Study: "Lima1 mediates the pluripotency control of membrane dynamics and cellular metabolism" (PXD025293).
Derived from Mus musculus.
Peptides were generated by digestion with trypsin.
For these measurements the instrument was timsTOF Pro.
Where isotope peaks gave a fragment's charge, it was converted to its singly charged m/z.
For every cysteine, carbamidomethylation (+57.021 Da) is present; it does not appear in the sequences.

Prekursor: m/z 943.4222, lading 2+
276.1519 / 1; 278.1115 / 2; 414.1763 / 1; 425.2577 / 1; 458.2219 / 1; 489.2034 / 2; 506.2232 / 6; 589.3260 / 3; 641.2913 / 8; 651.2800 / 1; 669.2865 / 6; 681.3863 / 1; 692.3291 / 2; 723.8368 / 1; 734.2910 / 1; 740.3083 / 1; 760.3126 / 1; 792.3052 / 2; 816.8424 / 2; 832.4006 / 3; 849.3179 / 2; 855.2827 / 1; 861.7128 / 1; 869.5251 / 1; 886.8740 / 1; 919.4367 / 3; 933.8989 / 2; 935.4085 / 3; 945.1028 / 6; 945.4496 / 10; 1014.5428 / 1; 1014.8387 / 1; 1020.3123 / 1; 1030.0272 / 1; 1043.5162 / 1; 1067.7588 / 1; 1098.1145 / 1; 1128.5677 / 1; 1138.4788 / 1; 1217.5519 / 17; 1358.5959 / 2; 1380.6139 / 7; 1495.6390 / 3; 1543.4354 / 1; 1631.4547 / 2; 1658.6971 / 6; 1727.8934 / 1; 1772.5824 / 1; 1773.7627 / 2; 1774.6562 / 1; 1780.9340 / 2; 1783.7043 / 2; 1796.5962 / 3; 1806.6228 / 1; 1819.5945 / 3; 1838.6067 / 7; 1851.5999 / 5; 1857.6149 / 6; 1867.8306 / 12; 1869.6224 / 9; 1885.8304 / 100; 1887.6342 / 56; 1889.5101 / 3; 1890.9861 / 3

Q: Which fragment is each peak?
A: 425.26 is y3 +IHR; 832.40 is y6 +EDY; 919.44 is y7 +S; 1217.55 is y10 +PNS; 1380.61 is y11 +Y; 1495.64 is y12 +D; 1658.70 is y13 +Y; 886.87 is y14++ +N; 506.22 is b4; 669.29 is b5 +Y; 489.20 is b4-NH3; 651.28 is b5-H2O; 641.29 is a5; 1885.83 is precursor

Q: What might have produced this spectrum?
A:
  INYDYPNSSEDYIHR | 0.99

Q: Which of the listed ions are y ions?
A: y3, y6, y7, y10, y11, y12, y13 and y14.

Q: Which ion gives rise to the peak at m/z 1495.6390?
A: m/z 1495.6390 represents y12, namely the last 12 residues (DYPNSSEDYIHR), charge 1+.

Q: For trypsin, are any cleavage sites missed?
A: Zero missed sites.